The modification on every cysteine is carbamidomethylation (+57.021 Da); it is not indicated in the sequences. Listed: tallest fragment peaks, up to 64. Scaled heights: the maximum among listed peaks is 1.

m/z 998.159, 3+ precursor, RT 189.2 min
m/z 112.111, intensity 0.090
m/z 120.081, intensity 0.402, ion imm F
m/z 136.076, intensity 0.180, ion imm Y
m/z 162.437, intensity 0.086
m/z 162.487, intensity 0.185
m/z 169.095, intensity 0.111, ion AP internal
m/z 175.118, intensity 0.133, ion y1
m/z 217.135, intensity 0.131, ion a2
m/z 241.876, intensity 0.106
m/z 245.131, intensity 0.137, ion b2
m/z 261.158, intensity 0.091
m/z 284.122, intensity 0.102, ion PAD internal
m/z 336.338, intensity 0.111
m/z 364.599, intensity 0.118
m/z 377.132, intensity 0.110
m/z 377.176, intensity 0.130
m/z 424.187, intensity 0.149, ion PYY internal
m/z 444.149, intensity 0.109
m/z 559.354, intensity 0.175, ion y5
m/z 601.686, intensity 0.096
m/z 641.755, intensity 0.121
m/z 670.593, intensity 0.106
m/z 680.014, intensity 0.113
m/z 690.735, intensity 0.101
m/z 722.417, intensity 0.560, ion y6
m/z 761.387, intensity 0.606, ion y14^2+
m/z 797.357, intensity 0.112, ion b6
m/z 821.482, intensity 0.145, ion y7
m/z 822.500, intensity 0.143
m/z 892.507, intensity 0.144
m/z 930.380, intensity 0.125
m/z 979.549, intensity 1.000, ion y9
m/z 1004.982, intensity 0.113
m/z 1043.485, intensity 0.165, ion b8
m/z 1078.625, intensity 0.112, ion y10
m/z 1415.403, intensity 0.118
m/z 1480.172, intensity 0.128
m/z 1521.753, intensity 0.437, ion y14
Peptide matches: {"LMEPYYFVEVQAPADCVSAVYTVLAR via the M+1 peak": "probable"}
Modifications: only the fixed ones; Chemical formula: C137H207N31O40S2; Explained intensity: 66%; Bonds covered: 10 of 25; Organism: Homo sapiens; Residues whose order the peaks leave open: L1-M2, E3-Y6, F7-V8, E9-A12, P13-C16, S18-A19, T22-A25

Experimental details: The specimen is from Homo sapiens. Sample details: material: UPS1 protein standard spike-in; dose: 100 fmol UPS1; method: Q Exactive shotgun LC-MS/MS. Enzyme used for proteolysis: trypsin. The method of fragmentation was HCD.